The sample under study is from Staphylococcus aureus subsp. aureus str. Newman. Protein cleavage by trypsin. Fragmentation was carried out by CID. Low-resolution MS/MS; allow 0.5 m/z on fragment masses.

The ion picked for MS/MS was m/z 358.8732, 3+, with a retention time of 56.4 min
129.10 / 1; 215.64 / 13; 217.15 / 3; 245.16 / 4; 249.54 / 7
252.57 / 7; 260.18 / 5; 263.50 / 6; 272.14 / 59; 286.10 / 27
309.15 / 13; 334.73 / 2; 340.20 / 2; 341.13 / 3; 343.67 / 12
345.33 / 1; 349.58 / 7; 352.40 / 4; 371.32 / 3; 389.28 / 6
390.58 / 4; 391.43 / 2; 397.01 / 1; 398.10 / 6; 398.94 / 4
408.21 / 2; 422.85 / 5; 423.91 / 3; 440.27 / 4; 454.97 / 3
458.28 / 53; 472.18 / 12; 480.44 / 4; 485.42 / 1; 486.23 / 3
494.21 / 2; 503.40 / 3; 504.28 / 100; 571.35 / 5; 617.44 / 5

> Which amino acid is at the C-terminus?
K = lysine.

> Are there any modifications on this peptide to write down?
No, none to report.

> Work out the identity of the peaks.
252.57 -> y4^2+, 260.18 -> y2, 286.10 -> b5^2+, 309.15 -> y5^2+, 343.67 -> b6^2+, 371.32 -> y3-H2O, 389.28 -> y3, 408.21 -> b7^2+, 440.27 -> b4-H2O, 458.28 -> b4, 504.28 -> y4, 571.35 -> b5, 617.44 -> y5

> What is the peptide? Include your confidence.
* SKEIIDELK	99%

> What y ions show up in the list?
y2, y3, y4 and y5.

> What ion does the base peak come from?
The annotation at m/z 504.28 is y4, which stands for the last 4 residues (DELK), charge 1+.

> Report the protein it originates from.
Translation initiation factor IF-2 (infB, A6QGG8), residues 17 to 25.